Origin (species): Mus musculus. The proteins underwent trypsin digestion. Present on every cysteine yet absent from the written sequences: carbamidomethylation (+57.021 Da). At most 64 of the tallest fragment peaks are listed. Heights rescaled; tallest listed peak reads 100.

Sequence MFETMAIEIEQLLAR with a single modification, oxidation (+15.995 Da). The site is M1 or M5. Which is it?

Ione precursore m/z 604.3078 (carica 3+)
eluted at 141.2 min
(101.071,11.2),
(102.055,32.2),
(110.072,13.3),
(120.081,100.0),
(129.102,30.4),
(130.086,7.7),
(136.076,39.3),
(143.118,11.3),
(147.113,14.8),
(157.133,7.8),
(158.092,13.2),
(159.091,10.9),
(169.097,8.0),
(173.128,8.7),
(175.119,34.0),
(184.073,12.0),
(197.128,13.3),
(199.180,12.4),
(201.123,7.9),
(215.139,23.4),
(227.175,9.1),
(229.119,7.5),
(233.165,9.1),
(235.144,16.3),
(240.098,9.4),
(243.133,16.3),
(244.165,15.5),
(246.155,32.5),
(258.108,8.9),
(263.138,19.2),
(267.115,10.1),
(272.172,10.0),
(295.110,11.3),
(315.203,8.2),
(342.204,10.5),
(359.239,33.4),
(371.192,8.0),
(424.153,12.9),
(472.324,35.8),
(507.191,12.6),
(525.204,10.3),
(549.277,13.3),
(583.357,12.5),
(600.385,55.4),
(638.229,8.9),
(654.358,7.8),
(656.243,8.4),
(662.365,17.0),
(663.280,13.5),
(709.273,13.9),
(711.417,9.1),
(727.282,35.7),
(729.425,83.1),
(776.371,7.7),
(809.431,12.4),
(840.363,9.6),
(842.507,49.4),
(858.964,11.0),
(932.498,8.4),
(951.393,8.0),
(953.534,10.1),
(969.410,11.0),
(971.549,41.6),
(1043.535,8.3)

M1 is the site: M[Oxidation]FETMAIEIEQLLAR. Fits M1, not M5: b2 at 295.110, b3 at 424.153 and b4 at 525.204.

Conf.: secure, 99%
Explained peaks: imm Q = 101.071, imm E = 102.055, imm F = 120.081, y1-NH3 = 158.092, y1 = 175.119, int(LL-CO) = 199.180, int(IE-CO) = 215.139, int(LL) = 227.175, int(EQ-H2O) = 240.098, int(IE) = 243.133, y2 = 246.155, int(EQ) = 258.108, a2 = 267.115, b2 = 295.110, y3 = 359.239, int(IEQ) = 371.192, b3 = 424.153, y4 = 472.324, b4-H2O = 507.191, b4 = 525.204, y5-NH3 = 583.357, y5 = 600.385, b5-H2O = 638.229, b5 = 656.243, b6-CH4SO = 663.280, b6-H2O = 709.273, y6-H2O = 711.417, b6 = 727.282, y6 = 729.425, b7 = 840.363, y7 = 842.507, b8-H2O = 951.393, y8-H2O = 953.534, b8 = 969.410, y8 = 971.549